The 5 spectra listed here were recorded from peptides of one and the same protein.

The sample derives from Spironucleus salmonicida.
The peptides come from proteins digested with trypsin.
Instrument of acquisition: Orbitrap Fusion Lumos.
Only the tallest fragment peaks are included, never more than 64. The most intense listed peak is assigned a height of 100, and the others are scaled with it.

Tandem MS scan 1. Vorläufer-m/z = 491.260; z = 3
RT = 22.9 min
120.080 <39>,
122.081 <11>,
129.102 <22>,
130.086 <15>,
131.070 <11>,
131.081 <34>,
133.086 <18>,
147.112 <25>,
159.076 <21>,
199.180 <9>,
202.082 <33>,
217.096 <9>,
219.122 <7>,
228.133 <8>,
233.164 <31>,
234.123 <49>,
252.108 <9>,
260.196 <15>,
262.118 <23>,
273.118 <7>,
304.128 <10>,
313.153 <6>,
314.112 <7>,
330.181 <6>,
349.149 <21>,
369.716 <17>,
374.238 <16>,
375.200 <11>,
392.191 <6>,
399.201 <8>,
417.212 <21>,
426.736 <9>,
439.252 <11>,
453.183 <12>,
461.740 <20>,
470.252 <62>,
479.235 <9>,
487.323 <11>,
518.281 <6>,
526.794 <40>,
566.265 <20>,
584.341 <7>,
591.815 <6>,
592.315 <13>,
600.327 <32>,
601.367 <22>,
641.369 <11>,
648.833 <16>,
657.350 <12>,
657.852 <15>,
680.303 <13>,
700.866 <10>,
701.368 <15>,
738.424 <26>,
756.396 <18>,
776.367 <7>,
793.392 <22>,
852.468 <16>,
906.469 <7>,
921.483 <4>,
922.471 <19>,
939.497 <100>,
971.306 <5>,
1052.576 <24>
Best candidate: ASNFISNHNLNLK, probability 0.99
Fragment matches: 120.080 [F immonium]; 129.102 [y1-H2O]; 130.086 [y1-NH3]; 131.081 [a2]; 147.112 [y1]; 159.076 [b2]; 202.082 [int(SN)]; 228.133 [int(NL)]; 234.123 [int(NF-CO)]; 252.108 [int(NH)]; 260.196 [y2]; 262.118 [int(NF)]; 273.118 [b3]; 349.149 [int(SNF)]; 369.716 [y6^2]; 374.238 [y3]; 375.200 [int(NFI)]; 426.736 [y7^2]; 453.183 [int(SNHN)]; 461.740 [y8-NH3^2]; 470.252 [y8^2]; 479.235 [int(NHNL)]; 487.323 [y4]; 518.281 [y9-NH3^2]; 526.794 [y9^2]; 584.341 [y5-NH3]; 591.815 [y10-NH3^2]; 600.327 [y10^2]; 601.367 [y5]; 648.833 [y11-NH3^2]; 657.350 [y11^2]; 657.852 [y11^2+i]; 700.866 [y12^2]; 701.368 [y12^2+i]; 738.424 [y6]; 852.468 [y7]; 921.483 [y8-H2O]; 922.471 [y8-NH3]; 939.497 [y8]; 1052.576 [y9]

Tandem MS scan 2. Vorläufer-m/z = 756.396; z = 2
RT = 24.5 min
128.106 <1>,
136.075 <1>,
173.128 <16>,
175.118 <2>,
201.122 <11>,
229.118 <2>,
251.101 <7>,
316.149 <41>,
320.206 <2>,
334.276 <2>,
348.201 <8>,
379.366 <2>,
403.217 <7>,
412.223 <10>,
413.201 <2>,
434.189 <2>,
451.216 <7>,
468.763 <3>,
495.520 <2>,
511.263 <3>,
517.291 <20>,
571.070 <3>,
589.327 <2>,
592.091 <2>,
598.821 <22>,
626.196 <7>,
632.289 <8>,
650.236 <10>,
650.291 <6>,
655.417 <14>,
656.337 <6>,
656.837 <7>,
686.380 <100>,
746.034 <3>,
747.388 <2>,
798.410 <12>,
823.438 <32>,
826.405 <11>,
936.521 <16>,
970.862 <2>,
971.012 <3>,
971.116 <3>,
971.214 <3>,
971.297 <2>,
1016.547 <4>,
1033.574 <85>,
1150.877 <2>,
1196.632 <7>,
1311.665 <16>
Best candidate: SIDYPLHPALTER, probability 0.99
Fragment matches: 136.075 [Y immonium]; 173.128 [a2]; 175.118 [y1]; 201.122 [b2]; 229.118 [int(ID)]; 316.149 [b3]; 348.201 [int(PLH)]; 403.217 [y7-H2O^2]; 412.223 [y7^2]; 468.763 [y8^2]; 511.263 [int(YPLH)]; 517.291 [y9^2]; 589.327 [y5]; 598.821 [y10^2]; 656.337 [y11^2]; 656.837 [y11^2+i]; 686.380 [y6]; 747.388 [precursor-H2O^2]; 798.410 [a7]; 823.438 [y7]; 826.405 [b7]; 936.521 [y8]; 1016.547 [y9-NH3]; 1033.574 [y9]; 1196.632 [y10]; 1311.665 [y11]

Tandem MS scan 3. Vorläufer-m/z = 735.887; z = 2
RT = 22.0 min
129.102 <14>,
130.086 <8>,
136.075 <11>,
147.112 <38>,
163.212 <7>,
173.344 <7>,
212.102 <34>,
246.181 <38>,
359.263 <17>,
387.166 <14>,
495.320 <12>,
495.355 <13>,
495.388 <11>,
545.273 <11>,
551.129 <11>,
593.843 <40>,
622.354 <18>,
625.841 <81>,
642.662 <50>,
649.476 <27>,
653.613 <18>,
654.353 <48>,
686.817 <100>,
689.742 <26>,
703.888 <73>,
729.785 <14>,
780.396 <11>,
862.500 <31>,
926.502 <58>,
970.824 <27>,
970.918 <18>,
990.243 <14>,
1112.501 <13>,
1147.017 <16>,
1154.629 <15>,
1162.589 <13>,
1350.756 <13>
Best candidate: YGPNLYM[Oxidation]KEIVK, probability 0.99
Fragment matches: 129.102 [y1-H2O]; 130.086 [y1-NH3]; 136.075 [Y immonium]; 147.112 [y1]; 246.181 [y2]; 359.263 [y3]; 545.273 [b5]; 593.843 [y10-CH4SO^2]; 622.354 [y11-CH4SO^2]; 625.841 [y10^2]; 654.353 [y11^2]; 703.888 [precursor-CH4SO^2]; 862.500 [y7-CH4SO]; 926.502 [y7]; 1112.501 [b9]

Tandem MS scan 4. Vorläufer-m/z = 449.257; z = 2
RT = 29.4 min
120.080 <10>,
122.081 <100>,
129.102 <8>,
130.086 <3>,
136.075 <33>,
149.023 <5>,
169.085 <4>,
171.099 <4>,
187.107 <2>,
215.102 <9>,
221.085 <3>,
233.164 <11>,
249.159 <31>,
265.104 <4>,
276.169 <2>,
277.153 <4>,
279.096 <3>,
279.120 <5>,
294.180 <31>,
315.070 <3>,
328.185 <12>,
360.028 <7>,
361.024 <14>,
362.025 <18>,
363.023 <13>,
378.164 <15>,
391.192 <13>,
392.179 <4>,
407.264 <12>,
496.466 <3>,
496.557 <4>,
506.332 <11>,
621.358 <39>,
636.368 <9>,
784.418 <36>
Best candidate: LYDVLFK, probability 0.99
Fragment matches: 120.080 [F immonium]; 129.102 [y1-H2O]; 130.086 [y1-NH3]; 136.075 [Y immonium]; 187.107 [int(DV-CO)]; 215.102 [int(DV)]; 249.159 [a2]; 276.169 [y2-H2O]; 277.153 [b2]; 279.096 [int(YD)]; 294.180 [y2]; 328.185 [int(DVL)]; 378.164 [int(YDV)]; 392.179 [b3]; 407.264 [y3]; 506.332 [y4]; 621.358 [y5]; 784.418 [y6]

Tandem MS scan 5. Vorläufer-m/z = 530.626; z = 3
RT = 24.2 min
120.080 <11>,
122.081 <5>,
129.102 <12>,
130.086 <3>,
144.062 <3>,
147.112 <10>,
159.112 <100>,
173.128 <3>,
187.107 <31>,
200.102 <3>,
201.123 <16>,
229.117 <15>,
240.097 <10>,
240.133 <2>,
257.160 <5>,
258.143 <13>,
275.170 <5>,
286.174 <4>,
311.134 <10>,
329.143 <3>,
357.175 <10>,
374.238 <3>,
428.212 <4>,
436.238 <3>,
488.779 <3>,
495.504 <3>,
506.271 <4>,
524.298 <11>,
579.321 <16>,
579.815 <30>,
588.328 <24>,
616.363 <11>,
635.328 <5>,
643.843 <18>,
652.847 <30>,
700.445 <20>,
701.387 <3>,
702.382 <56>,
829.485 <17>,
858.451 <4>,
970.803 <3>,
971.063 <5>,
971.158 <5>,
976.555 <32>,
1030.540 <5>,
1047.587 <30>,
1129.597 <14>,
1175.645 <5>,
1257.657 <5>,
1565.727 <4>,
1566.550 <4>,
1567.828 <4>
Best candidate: SVVEQAFEGRIVQK, probability 0.99
Fragment matches: 120.080 [F immonium]; 129.102 [y1-H2O]; 130.086 [y1-NH3]; 147.112 [y1]; 159.112 [a2]; 187.107 [b2]; 200.102 [int(QA)]; 201.123 [int(VE-CO)]; 229.117 [int(VE)]; 257.160 [y2-H2O]; 258.143 [y2-NH3]; 275.170 [y2]; 286.174 [b3]; 311.134 [int(EQA-H2O)]; 329.143 [int(EQA)]; 357.175 [int(VEQ)]; 374.238 [y3]; 428.212 [int(VEQA)]; 488.779 [y8^2]; 524.298 [y9^2]; 579.321 [y10-H2O^2]; 579.815 [y10-NH3^2]; 588.328 [y10^2]; 643.843 [y11-H2O^2]; 652.847 [y11^2]; 700.445 [y6]; 702.382 [y12^2]; 829.485 [y7]; 976.555 [y8]; 1047.587 [y9]; 1175.645 [y10]

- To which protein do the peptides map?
  glutamine--tRNA ligase (SS50377_18464, V6LCI5).

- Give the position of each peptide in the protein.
  ASNFISNHNLNLK (44-56), SVVEQAFEGRIVQK (126-139), SIDYPLHPALTER (526-538), YGPNLYMKEIVK (578-589), LYDVLFK (640-646).

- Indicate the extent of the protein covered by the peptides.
  59 of the 722 residues, or 8%.